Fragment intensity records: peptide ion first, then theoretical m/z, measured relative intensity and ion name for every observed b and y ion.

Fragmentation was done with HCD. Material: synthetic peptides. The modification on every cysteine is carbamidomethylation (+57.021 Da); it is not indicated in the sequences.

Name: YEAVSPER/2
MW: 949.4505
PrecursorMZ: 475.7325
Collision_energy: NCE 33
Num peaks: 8
175.119 150 y1
293.113 470 b2
364.150 140 b3
401.214 120 y3
488.246 420 y4
587.315 280 y5
658.352 999 y6
787.394 290 y7

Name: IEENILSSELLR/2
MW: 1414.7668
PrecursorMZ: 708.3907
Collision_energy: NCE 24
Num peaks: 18
175.119 90 y1
243.134 490 b2
288.203 70 y2
372.177 140 b3
401.287 50 y3
486.219 310 b4
530.330 60 y4
587.327 50 y10++
599.304 370 b5
617.362 220 y5
651.849 30 y11++
704.394 719 y6
712.388 80 b6
817.478 999 y7
930.562 130 y8
1044.605 150 y9
1173.647 240 y10
1302.690 40 y11

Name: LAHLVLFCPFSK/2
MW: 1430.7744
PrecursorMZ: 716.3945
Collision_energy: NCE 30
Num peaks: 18
147.113 370 y1
185.128 40 b2
234.145 150 y2
322.187 999 b3
435.271 370 b4
478.266 579 y4
534.340 380 b5
624.334 819 y10++
638.297 230 y5
647.424 210 b6
659.852 120 y11++
785.365 370 y6
794.492 70 b7
898.449 519 y7
954.523 140 b8
997.518 939 y8
1110.602 509 y9
1198.644 50 b10

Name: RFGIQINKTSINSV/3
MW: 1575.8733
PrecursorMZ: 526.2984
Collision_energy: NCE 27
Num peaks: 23
118.086 509 y1
205.118 849 y2
301.674 340 b5++
304.177 30 b2
319.161 100 y3
358.216 40 b6++
361.198 170 b3
432.245 20 y4
474.282 819 b4
479.285 40 b8++
488.277 20 y9++
529.809 110 b9++
573.325 300 b10++
602.341 999 b5
629.867 430 b11++
686.888 689 b12++
715.425 430 b6
730.404 260 b13++
748.420 60 y7
829.468 260 b7
862.463 160 y8
957.563 60 b8
975.547 100 y9

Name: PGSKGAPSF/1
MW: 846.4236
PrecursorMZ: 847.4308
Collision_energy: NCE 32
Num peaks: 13
155.081 60 b2
242.114 180 b3
253.118 20 y2
350.171 180 y3
370.208 400 b4
421.208 50 y4
427.230 140 b5
498.267 999 b6
595.320 50 b7
606.325 70 y6
682.352 60 b8
693.357 40 y7
750.378 40 y8

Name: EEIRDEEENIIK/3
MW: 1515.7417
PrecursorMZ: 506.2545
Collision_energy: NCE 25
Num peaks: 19
147.113 320 y1
259.092 70 b2
260.197 250 y2
308.687 20 y5++
373.208 20 y6++
373.281 90 y3
487.324 320 y4
572.741 20 b9++
573.293 999 y9++
616.366 619 y5
629.283 10 b10++
629.836 659 y10++
643.305 20 b5
694.357 120 y11++
745.409 509 y6
772.347 10 b6
874.452 20 y7
989.479 40 y8
1144.475 10 b9

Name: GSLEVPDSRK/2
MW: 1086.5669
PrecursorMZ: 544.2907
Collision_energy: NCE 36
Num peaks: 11
145.061 20 b2
258.145 80 b3
301.666 90 y5++
351.201 20 y6++
387.187 180 b4
390.246 619 y3
505.273 40 y4
602.326 999 y5
701.394 290 y6
830.437 230 y7
943.521 20 y8

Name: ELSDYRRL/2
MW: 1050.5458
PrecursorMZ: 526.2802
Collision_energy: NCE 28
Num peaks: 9
132.102 80 y1
243.134 90 b2
288.203 30 y2
304.187 999 y4++
405.217 170 y6++
460.733 509 b7++
461.759 400 y7++
607.367 50 y4
809.426 40 y6

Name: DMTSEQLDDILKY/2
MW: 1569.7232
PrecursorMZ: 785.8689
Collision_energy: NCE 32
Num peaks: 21
182.081 270 y1
247.075 779 b2
310.176 999 y2
348.122 340 b3
423.260 340 y3
435.154 30 b4
536.344 140 y4
564.197 50 b5
651.371 180 y5
662.835 20 y11++
692.256 80 b6
766.398 300 y6
805.340 80 b7
879.482 330 y7
920.367 30 b8
1007.541 260 y8
1035.394 80 b9
1136.583 240 y9
1148.478 50 b10
1223.615 480 y10
1324.663 330 y11

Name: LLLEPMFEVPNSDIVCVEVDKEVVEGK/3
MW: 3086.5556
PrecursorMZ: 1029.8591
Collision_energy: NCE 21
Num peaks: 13
227.175 333 b2
340.259 238 b3
469.302 714 b4
697.395 48 b6
844.464 95 b7
973.506 48 b8
1008.501 523 y18++
1058.036 143 y19++
1072.575 95 b9
1122.557 143 y20++
1196.091 143 y21++
1310.138 999 y23++
1374.659 95 y24++

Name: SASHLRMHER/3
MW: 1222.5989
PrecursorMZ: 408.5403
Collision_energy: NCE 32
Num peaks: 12
159.076 270 b2
175.119 569 y1
304.162 50 y2
326.680 20 b6++
364.685 80 y5++
421.227 420 y6++
441.220 60 y3
489.756 300 y7++
525.251 70 b9++
533.272 999 y8++
568.791 310 y9++
572.261 90 y4

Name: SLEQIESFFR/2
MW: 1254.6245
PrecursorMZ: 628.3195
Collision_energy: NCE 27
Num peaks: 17
175.119 80 y1
201.123 599 b2
322.187 140 y2
330.166 230 b3
399.711 40 y6++
458.225 250 b4
463.740 30 y7++
469.256 150 y3
528.261 90 y8++
556.288 480 y4
571.309 100 b5
584.803 20 y9++
685.330 999 y5
700.351 20 b6
798.414 669 y6
926.473 509 y7
1055.516 519 y8

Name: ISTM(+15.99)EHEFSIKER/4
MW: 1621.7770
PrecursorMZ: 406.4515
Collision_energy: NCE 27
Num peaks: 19
175.119 50 y1
201.123 40 b2
216.632 30 y3++
273.174 30 y4++
304.162 60 y2
316.690 50 y5++
390.224 110 y6++
432.257 190 y3
441.212 120 y10+++
454.745 60 y7++
474.894 440 y11+++
503.905 999 y12+++
523.275 230 y8++
587.796 220 y9++
632.373 100 y5
661.314 490 y10++
711.838 70 y11++
779.441 90 y6
908.484 50 y7

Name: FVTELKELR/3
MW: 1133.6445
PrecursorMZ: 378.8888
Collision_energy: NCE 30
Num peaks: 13
175.119 300 y1
247.144 120 b2
273.174 60 y4++
288.203 460 y2
329.716 270 y5++
394.237 100 y6++
417.246 500 y3
444.761 799 y7++
494.295 230 y8++
545.341 769 y4
658.425 999 y5
787.467 340 y6
888.515 110 y7